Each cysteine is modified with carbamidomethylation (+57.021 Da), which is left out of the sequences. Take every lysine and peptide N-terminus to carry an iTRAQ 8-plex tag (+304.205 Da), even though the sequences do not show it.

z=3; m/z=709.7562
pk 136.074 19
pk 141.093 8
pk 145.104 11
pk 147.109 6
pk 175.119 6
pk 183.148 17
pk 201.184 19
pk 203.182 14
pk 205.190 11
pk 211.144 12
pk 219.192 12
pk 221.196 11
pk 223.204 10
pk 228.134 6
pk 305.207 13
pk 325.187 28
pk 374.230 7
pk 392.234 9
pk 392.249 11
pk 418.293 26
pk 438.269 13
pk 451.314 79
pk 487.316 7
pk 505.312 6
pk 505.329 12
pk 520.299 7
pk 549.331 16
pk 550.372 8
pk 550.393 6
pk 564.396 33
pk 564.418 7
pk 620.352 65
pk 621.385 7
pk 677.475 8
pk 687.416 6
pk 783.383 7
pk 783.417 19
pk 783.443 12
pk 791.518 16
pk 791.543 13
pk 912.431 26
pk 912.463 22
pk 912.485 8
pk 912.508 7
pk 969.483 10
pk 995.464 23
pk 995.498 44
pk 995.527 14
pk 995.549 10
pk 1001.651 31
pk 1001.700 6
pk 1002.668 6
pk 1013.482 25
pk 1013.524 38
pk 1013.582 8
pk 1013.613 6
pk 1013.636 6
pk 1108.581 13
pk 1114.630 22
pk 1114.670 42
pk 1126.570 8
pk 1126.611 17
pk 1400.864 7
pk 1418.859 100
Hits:
1. SIDYETIPINLIK (99%)
Modifications: only the fixed ones; Mass error: +0.9 ppm; Organism: Felis catus; Residues whose order the peaks leave open: P8-I9
Labelled peaks: y1 at 451.314, y2 at 564.396, y3 at 677.475, y4 at 791.518, y6 at 1001.651, b1 at 392.249, b2 at 505.329, b3 at 620.352, b4 at 783.417, b5 at 912.463, b6 at 1013.524, b7 at 1126.611, b2-H2O at 487.316, b6-H2O at 995.498, b7-H2O at 1108.581, int PIN at 325.187, int IPIN at 438.269, Y immonium at 136.074

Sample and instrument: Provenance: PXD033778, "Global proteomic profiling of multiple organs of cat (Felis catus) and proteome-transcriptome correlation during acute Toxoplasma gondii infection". Sampled organism(s): Felis catus. Sample details: time: 7 days post-infection. The peptides come from proteins digested with trypsin. Acquired on TripleTOF 5600.